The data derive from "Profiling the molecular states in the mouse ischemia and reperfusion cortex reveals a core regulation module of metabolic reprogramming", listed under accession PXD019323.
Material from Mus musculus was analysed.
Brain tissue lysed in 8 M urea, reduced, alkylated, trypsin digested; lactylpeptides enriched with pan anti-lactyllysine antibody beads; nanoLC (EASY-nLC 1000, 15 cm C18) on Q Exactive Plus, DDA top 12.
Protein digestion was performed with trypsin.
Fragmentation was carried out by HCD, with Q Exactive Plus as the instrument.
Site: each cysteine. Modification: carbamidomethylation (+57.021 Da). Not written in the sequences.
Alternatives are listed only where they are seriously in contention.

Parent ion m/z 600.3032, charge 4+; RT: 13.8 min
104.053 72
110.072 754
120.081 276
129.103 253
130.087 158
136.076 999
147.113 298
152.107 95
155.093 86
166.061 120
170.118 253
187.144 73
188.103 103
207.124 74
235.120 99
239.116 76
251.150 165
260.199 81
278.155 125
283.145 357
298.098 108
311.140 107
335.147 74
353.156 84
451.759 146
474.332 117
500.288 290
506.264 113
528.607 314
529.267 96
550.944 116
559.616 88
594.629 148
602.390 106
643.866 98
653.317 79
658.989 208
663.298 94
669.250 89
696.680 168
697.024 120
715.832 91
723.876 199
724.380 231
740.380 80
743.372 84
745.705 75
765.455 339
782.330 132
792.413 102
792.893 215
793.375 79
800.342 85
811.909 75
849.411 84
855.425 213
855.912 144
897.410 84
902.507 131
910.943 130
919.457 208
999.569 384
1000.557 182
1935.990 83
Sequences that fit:
- YFLHQSHEEREHAEK[hydroxyisobutyryl]LMK, probability 0.85
PTMs: hydroxyisobutyrylation on K15
Elemental formula: C106H160N30O32S
Precursor error: +12.5 ppm
Share of listed intensity explained: 46%
Backbone bonds with an ion: 10 of 17
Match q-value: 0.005
Protein match: Ferritin heavy chain (Fth1, P09528)
Protein positions: 55-72
Precursor neutral mass: 2397.184 Da
Residues whose order the peaks leave open: E8-E14, K15-L16
Peak annotations:
104.053 72 immonium M
110.072 754 immonium H
120.081 276 immonium F
129.103 253 y1-H2O
130.087 158 y1-NH3
136.076 999 immonium Y
147.113 298 y1
152.107 95 ?
155.093 86 ?
166.061 120 ?
170.118 253 ?
187.144 73 ?
188.103 103 ?
207.124 74 ?
235.120 99 ?
239.116 76 ?
251.150 165 int(LH)
260.199 81 ?
278.155 125 y2
283.145 357 a2
298.098 108 ?
311.140 107 b2
335.147 74 int(HQS-H2O)
353.156 84 int(HQS)
451.759 146 ?
474.332 117 ?
500.288 290 ?
506.264 113 ?
528.607 314 ?
529.267 96 ?
550.944 116 ?
559.616 88 ?
594.629 148 ?
602.390 106 ?
643.866 98 ?
653.317 79 ?
658.989 208 y15+++
663.298 94 ?
669.250 89 ?
696.680 168 y16+++
697.024 120 ?
715.832 91 ?
723.876 199 ?
724.380 231 ?
740.380 80 ?
743.372 84 y11++
745.705 75 y17+++
765.455 339 ?
782.330 132 ?
792.413 102 ?
792.893 215 ?
793.375 79 ?
800.342 85 ?
811.909 75 y12++
849.411 84 ?
855.425 213 y13++
855.912 144 ?
897.410 84 b14++
902.507 131 ?
910.943 130 y14-NH3++
919.457 208 y14++
999.569 384 ?
1000.557 182 ?
1935.990 83 ?